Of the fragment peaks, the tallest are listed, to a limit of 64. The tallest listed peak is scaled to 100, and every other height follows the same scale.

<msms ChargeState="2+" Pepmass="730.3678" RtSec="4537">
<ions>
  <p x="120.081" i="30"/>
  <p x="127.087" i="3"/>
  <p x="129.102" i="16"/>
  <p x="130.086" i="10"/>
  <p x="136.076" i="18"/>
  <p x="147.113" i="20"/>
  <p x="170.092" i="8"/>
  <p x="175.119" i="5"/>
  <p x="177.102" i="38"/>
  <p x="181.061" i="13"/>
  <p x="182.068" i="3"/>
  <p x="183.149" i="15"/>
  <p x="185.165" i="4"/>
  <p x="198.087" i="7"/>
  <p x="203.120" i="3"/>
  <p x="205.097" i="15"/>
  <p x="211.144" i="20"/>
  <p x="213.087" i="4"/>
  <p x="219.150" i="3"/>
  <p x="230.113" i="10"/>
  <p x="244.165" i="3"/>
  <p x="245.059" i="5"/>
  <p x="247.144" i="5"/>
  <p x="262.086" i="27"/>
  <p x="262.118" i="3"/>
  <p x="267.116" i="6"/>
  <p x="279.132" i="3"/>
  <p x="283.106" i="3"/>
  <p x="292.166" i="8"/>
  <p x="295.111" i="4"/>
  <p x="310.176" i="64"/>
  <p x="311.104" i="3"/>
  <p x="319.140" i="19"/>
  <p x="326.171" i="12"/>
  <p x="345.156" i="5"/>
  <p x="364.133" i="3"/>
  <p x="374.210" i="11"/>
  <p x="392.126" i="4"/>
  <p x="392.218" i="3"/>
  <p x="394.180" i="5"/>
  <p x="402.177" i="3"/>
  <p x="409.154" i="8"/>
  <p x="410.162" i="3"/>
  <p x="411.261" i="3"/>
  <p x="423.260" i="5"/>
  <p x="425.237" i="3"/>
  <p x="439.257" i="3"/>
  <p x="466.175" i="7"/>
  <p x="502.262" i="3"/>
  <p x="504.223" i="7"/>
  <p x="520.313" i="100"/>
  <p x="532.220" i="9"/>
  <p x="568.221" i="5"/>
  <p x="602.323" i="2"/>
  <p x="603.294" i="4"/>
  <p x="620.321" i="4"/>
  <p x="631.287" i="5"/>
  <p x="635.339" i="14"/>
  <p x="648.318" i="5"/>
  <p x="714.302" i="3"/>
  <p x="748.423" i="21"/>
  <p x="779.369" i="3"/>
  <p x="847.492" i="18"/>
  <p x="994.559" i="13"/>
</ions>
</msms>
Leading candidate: GFNM(+15.99)FVLDPIYK
Confidence: 0.99
Modifications: oxidation on M4 | Formula: C70H102N14O18S | Theoretical neutral mass: 1458.7217 Da | Mass error: -0.5 ppm | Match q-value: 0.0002 | Order not shown by the fragments: G1-F2
Fragment assignments: 120.081 = immonium F, 129.102 = y_1-H2O, 130.086 = y_1-NH3, 136.076 = immonium Y, 147.113 = y_1, 177.102 = a_2, 183.149 = internal PI-CO, 205.097 = b_2, 211.144 = internal PI, 213.087 = internal DP, 219.150 = internal FV-CO, 247.144 = internal FV, 262.086 = internal NM(+15.99), 262.118 = internal FN, 267.116 = internal M(+15.99)F-CO, 292.166 = y_2-H2O, 295.111 = internal M(+15.99)F, 310.176 = y_2, 319.140 = b_3, 326.171 = internal LDP, 374.210 = internal PIY, 394.180 = internal M(+15.99)FV, 402.177 = b_4-CH4SO, 409.154 = internal FNM(+15.99), 423.260 = y_3, 425.237 = internal VLDP, 439.257 = internal LDPI, 466.175 = b_4, 520.313 = y_4, 635.339 = y_5, 648.318 = b_6-CH4SO, 748.423 = y_6, 847.492 = y_7, 994.559 = y_8

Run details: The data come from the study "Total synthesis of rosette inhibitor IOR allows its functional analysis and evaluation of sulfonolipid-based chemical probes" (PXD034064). Proteolytic enzyme: trypsin.